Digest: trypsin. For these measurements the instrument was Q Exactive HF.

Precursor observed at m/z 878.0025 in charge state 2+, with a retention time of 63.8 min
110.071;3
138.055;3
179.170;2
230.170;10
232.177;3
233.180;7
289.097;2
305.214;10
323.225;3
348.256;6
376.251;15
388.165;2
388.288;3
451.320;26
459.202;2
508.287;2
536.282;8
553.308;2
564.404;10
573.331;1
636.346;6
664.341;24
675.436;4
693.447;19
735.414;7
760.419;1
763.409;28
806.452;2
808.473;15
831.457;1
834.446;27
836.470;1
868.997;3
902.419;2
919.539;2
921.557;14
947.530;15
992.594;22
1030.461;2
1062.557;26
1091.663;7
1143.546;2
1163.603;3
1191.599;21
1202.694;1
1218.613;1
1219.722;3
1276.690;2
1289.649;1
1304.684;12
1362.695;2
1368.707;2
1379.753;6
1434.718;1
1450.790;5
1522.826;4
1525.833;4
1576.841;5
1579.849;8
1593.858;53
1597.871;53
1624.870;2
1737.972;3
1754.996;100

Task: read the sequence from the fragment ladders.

The precursor is at m/z 878.0025, its charge is 2+, and its neutral mass is 1753.990 Da.

For the y series, read from the C-terminus and start from water plus a proton (19.018):
y1 451.320: +432.302 = K(+304.21)
y2 564.404: +113.084 = L/I
y3 693.447: +129.043 = E
y4 808.473: +115.026 = D
y5 921.557: +113.084 = L/I
y6 992.594: +71.037 = A
y7 1091.663: +99.069 = V
y8 1219.722: +128.059 = Q
y9 1379.753: +160.031 = C(+57.02)
Whole peptide (MH+) minus the last y ion: 375.24 = A with the terminal +304.21

b ladder as read from the N-terminus, with a proton (1.007) as the base:
b1 376.251: +375.244 = A with the terminal +304.21
b2 536.282: +160.031 = C(+57.02)
b3 664.341: +128.059 = Q
b4 763.409: +99.068 = V
b5 834.446: +71.037 = A
b6 947.530: +113.084 = L/I
b7 1062.557: +115.027 = D
b8 1191.599: +129.042 = E
b9 1304.684: +113.085 = L/I
Remainder from the last b ion to MH+ minus water: 432.30 = K(+304.21)

Calculated mass 1753.989 Da; matched peptide [TMTpro]-AC[Carbamidomethyl]QVALDEIK[TMTpro]. Note that the steps do not separate L from I.

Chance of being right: 0.99
Peaks accounted for:
289.097 → int(C[Carbamidomethyl]Q)
305.214 → tag ion
348.256 → a1
376.251 → b1
388.165 → int(C[Carbamidomethyl]QV)
451.320 → y1
459.202 → int(C[Carbamidomethyl]QVA)
508.287 → a2
536.282 → b2
564.404 → y2
636.346 → a3
664.341 → b3
675.436 → y3-18
693.447 → y3
735.414 → a4
763.409 → b4
806.452 → a5
808.473 → y4
834.446 → b5
868.997 → precursor-18^2
919.539 → a6
921.557 → y5
947.530 → b6
992.594 → y6
1062.557 → b7
1091.663 → y7
1163.603 → a8
1191.599 → b8
1202.694 → y8-17
1219.722 → y8
1276.690 → a9
1304.684 → b9
1379.753 → y9
1754.996 → precursor